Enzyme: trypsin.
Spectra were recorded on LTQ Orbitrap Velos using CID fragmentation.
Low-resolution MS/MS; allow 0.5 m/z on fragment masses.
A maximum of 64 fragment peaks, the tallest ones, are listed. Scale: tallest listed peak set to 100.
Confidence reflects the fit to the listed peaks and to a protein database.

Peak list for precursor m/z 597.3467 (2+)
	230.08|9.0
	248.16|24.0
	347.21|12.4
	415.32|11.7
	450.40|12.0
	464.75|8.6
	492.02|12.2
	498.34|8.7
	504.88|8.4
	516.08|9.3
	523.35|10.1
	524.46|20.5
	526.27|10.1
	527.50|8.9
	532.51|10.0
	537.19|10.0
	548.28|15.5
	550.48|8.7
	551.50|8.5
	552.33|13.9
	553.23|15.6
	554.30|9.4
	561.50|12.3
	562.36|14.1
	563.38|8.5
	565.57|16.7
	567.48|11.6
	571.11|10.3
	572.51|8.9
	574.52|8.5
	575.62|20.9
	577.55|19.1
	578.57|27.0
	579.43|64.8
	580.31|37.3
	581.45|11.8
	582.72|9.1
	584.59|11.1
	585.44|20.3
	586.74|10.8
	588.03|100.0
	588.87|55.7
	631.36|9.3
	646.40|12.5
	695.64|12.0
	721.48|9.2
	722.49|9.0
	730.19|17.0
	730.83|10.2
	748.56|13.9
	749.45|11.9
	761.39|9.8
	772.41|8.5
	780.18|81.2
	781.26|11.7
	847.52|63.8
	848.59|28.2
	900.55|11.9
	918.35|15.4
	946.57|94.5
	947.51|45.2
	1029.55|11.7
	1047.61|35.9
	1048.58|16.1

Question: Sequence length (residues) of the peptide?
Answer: 10 residues long.

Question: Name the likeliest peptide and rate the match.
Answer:
#1 YLRDVTVVTK (0.99)

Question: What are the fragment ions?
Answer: 588.03 [p-H2O(2+)], 946.57 [b8], 847.52 [b7], 947.51 [b8 13C], 1047.61 [b9], 848.59 [b7 13C], 248.16 [y2], 1048.58 [b9 13C], 548.28 [b4], 748.56 [b6], 646.40 [y6], 347.21 [y3], 900.55 [y8-NH3], 1029.55 [b9-H2O], 415.32 [b3-H2O], 761.39 [y7]

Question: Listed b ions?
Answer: b4, b6, b7, b8 and b9.

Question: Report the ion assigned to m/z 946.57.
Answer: mz=946.57; ion=b8; description=the first 8 residues (YLRDVTVV), charge 1+